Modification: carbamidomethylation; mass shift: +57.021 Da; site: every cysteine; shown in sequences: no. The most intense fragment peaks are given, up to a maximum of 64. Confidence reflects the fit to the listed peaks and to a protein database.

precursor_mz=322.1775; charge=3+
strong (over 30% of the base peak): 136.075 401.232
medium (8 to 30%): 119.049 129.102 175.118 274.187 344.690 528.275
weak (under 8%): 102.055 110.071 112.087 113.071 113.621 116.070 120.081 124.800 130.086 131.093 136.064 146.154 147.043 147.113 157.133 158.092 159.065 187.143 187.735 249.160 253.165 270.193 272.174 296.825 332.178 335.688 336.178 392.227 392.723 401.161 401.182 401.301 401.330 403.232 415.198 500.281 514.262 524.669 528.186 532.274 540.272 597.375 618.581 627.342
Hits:
- YLREEVR (high)
Modified residues: none
Molecular formula: C42H69N13O13
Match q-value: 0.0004
Marked peaks:
| m/z | ion |
|---|---|
| 175.118 | y1 |
| 274.187 | y2 |
| 403.232 | y3 |
| 532.274 | y4 |
| 344.690 | y5^2 |
| 401.232 | y6^2 |
| 158.092 | y1-17 |
| 514.262 | y4-18 |
| 335.688 | y5-18^2 |
| 336.178 | y5-17^2 |
| 392.227 | y6-18^2 |
| 392.723 | y6-17^2 |
| 249.160 | a2 |
| 270.193 | int(LR) |
| 528.275 | int(LREE) |
| 102.055 | imm E |
| 112.087 | imm R-17 |
| 136.075 | imm Y |

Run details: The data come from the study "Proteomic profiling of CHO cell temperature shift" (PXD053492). The material is from Cricetulus griseus. The sample: strain: CHO-K1 (monoclonal antibody producing); material: cells; medium: SFM-II; treatment: 37 °C (no shift). Protein cleavage by trypsin. Instrument: Orbitrap Eclipse (fragmentation by HCD).